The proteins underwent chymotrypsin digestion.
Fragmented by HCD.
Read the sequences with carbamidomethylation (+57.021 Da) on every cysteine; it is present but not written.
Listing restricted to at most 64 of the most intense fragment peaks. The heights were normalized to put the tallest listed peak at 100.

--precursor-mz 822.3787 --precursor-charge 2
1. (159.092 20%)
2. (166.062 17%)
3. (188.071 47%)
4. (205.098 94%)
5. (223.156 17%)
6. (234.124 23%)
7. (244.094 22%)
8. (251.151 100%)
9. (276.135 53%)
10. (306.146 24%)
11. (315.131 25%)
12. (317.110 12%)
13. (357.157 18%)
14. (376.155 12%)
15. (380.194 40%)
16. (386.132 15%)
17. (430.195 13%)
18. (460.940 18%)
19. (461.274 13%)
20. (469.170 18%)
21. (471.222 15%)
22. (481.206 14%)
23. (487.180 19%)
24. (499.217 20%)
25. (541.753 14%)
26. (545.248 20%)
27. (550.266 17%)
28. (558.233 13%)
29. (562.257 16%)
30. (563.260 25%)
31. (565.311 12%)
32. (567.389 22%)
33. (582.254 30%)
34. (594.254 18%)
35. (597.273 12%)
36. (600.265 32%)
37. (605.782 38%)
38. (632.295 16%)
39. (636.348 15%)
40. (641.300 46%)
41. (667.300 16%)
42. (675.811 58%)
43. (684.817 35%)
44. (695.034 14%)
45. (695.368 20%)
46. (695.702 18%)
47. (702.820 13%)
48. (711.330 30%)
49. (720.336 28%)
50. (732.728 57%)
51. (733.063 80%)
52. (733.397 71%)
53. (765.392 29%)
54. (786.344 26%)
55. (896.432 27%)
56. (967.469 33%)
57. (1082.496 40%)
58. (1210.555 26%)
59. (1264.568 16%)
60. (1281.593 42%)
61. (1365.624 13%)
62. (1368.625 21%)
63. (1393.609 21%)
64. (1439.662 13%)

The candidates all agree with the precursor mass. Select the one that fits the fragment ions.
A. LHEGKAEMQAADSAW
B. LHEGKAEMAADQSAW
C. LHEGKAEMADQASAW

Select C (LHEGKAEMADQASAW). Matched b and y ions by option: 16 for A, 17 for B and 21 for C.

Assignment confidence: secure
Peak labels: imm. W (159.09), y1 (205.10), a2 (223.16), int. DQ (244.09), b2 (251.15), y2 (276.14), int. ADQ (315.13), b3 (380.19), b10²⁺ (541.75), b5 (565.31), b11-NH3²⁺ (597.27), b11²⁺ (605.78), b12-H2O²⁺ (632.30), b6 (636.35), b12²⁺ (641.30), b13-H2O²⁺ (675.81), b13²⁺ (684.82), b14-H2O²⁺ (711.33), b14²⁺ (720.34), b7 (765.39), b8 (896.43), b9 (967.47), b10 (1082.50), b11 (1210.56), y12 (1264.57), b12 (1281.59), b13 (1368.63), y13 (1393.61), b14 (1439.66)